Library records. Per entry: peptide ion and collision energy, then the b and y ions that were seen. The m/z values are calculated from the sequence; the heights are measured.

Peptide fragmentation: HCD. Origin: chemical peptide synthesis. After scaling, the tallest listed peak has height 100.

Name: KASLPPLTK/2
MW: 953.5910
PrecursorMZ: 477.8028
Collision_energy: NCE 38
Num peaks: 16
147.11 15 y1
200.14 7 b2
248.16 19 y2
249.16 5 b5^2+
287.17 2 b3
361.24 4 y3
400.26 13 b4
458.30 19 y4
497.31 9 b5
555.35 100 y5
594.36 1 b6
668.43 3 y6
707.45 3 b7
755.47 9 y7
808.49 2 b8
826.50 9 y8

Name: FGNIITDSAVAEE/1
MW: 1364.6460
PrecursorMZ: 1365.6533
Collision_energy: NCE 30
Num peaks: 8
319.14 100 b3
432.22 77 b4
545.31 30 b5
646.36 10 b6
761.38 19 b7
848.41 15 b8
919.45 44 b9
1018.52 22 b10

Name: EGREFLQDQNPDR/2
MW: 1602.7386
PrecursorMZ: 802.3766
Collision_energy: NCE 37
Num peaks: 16
175.12 100 y1
343.17 8 b3
387.20 36 y3
501.24 10 y4
629.30 60 y5
732.37 12 b6
737.86 12 y12^2+
744.33 22 y6
860.43 10 b7
872.39 28 y7
975.45 71 b8
985.47 21 y8
1103.51 8 b9
1132.54 20 y9
1217.55 11 b10
1429.63 29 b12

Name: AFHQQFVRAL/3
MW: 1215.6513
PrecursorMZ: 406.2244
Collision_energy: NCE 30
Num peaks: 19
132.10 4 y1
203.14 3 y2
219.11 2 b2
229.66 1 y4^2+
242.62 3 b4^2+
303.19 2 y5^2+
306.65 3 b5^2+
356.17 21 b3
359.24 48 y3
458.31 100 y4
484.23 13 b4
499.78 27 y8^2+
507.77 5 b8^2+
573.31 14 y9^2+
605.38 51 y5
612.29 13 b5
733.44 15 y6
759.36 4 b6
861.49 26 y7

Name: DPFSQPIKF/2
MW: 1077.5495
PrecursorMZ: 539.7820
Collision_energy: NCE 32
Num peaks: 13
166.09 31 y1
213.09 45 b2
294.18 100 y2
360.16 33 b3
407.27 6 y3
447.19 20 b4
482.27 26 y8^2+
504.32 80 y4
575.25 27 b5
672.30 11 b6
719.41 57 y6
785.38 10 b7
866.48 60 y7

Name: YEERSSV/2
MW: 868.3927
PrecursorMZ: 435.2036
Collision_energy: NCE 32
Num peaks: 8
118.09 5 y1
205.12 3 y2
293.11 7 b2
448.25 13 y4
577.29 87 y5
665.29 3 b5
706.34 100 y6
752.32 7 b6

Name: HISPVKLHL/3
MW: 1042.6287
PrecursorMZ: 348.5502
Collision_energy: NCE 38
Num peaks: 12
132.10 9 y1
251.15 100 b2
269.16 67 y2
338.18 78 b3
353.73 1 y6^2+
382.24 9 y3
397.25 5 y7^2+
435.24 3 b4
510.34 6 y4
534.30 1 b5
609.41 2 y5
662.40 2 b6

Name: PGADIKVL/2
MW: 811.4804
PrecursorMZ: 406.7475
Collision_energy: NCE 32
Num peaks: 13
132.10 25 y1
155.08 19 b2
226.12 18 b3
231.17 15 y2
291.67 5 b6^2+
341.15 100 b4
341.20 14 b7^2+
359.27 13 y3
454.23 32 b5
472.35 2 y4
582.32 16 b6
681.39 2 b7
715.43 7 y7

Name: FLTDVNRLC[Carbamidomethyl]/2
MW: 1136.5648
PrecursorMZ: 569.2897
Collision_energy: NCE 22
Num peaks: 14
179.05 13 y1
261.16 38 b2
292.13 5 y2
362.21 6 b3
439.21 10 y7^2+
477.23 3 b4
495.76 3 y8^2+
562.28 17 y4
661.35 9 y5
776.37 20 y6
846.45 5 b7
877.42 100 y7
959.53 12 b8
990.50 5 y8

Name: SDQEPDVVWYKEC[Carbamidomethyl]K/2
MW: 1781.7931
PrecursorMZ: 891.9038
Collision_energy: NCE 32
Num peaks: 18
203.07 29 b2
307.14 24 y2
331.12 52 b3
436.19 16 y3
460.17 30 b4
556.28 3 y8^2+
564.28 38 y4
662.32 23 y10^2+
727.34 50 y5
771.32 7 b7
870.38 8 b8
913.42 65 y6
1012.49 35 y7
1111.56 16 y8
1226.59 14 y9
1323.64 100 y10
1452.68 11 y11
1476.66 3 b12

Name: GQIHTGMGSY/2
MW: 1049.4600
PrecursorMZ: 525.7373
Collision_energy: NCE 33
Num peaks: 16
182.08 100 y1
186.09 17 b2
269.11 32 y2
299.17 2 b3
326.13 3 y3
363.17 1 b7^2+
435.20 1 b9^2+
436.23 16 b4
537.28 14 b5
594.30 11 b6
615.24 2 y6
725.34 15 b7
752.30 6 y7
782.36 24 b8
865.39 6 y8
869.39 22 b9

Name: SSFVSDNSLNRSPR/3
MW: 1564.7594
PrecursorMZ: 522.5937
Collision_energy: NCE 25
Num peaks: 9
175.07 10 b2
322.14 9 b3
421.21 3 b4
472.26 6 y8^2+
529.77 8 y9^2+
573.29 100 y10^2+
622.82 70 y11^2+
696.35 57 y12^2+
739.87 4 y13^2+

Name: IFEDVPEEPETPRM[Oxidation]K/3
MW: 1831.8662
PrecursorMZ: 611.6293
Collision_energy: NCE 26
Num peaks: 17
261.16 25 b2
390.20 4 b3
437.73 7 y7^2+
502.25 4 y8^2+
505.23 5 b4
547.30 4 y4
604.30 4 b5
615.30 100 y10^2+
648.35 3 y5
664.83 20 y11^2+
722.34 23 y12^2+
786.86 75 y13^2+
860.40 32 y14^2+
874.45 22 y7
1003.49 3 y8
1132.53 2 y9
1229.58 10 y10